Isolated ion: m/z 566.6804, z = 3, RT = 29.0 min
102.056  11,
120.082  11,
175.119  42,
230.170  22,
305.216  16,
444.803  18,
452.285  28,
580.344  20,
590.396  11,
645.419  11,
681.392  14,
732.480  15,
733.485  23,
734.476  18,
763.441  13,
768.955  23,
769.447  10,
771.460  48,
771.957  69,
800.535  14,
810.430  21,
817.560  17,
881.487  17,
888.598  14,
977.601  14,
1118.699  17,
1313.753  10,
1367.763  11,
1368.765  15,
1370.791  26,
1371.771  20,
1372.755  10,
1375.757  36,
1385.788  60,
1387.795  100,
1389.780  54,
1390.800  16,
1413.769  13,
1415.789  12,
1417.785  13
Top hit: (+304.21)-FQTEAPLK(+304.21)R
Estimated confidence: 99%
Mods: a TMTpro tag on the N-terminus and a TMTpro tag on K8; Elemental formula: C65[13C]14H130N16[15N]4O20; Theoretical neutral mass: 1697.0121 Da; Mass error: +4.3 ppm; Explained intensity: 27%; Bonds covered: 6 of 8; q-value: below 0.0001; Protein match: Calcium-transporting ATPase (Atp2b4, E9Q828); Residues: 1111-1119; Protein's organism: Mus musculus; Order taken from the database: P6-K8
Fragment assignments: 175.119 [y1], 452.285 [b1], 810.430 [b4], 580.344 [b2], 444.803 [y5²⁺], 817.560 [y4], 1118.699 [y7], 305.216 [intact tag], 888.598 [y5], 681.392 [b3], 800.535 [y4-NH3], 590.396 [y2-NH3], 102.056 [imm(E)], 120.082 [imm(F)]

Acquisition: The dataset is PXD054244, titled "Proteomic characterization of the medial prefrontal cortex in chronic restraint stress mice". The sample under study is from Mus musculus. Peptides were produced with trypsin as the protease. Spectrometer: Orbitrap Fusion Lumos.